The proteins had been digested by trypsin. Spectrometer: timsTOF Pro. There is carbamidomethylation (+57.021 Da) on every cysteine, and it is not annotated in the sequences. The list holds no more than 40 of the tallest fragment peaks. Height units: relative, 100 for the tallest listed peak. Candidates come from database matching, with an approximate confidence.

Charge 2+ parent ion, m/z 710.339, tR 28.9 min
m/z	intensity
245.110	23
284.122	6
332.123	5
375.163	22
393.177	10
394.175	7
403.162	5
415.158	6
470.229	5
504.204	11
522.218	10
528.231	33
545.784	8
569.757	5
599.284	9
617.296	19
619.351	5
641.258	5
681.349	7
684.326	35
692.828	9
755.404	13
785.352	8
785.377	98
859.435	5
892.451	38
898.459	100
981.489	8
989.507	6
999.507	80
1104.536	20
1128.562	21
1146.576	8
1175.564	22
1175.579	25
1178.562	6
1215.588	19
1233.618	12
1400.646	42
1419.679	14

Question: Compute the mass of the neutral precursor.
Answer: 1418.663 Da. Working: subtract the proton mass 1.00728 from the m/z, then multiply by 2.

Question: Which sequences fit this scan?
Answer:
1. ADSFTLTRPDAPE (0.99)

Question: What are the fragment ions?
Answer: y2 (245.110), int PDA (284.122), b4-18 (403.162), b5-18 (504.204), b5 (522.218), y5 (528.231), b6-18 (617.296), y6 (684.326), y7 (785.377), b8 (892.451), y8 (898.459), y9-18 (981.489), b9 (989.507), y9 (999.507), b10 (1104.536), y10-18 (1128.562), y10 (1146.576), b11 (1175.564), y11-18 (1215.588), y11 (1233.618), precursor (1419.679)

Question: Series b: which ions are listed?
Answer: b5, b8, b9, b10 and b11.

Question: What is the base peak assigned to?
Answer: The peak at m/z 898.459 is assigned to y8, which represents the last 8 residues (LTRPDAPE), charge 1+.

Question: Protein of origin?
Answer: Conserved hypothetical membrane protein (CCNA_03742, A0A0H3CCC7), residues 59 to 71.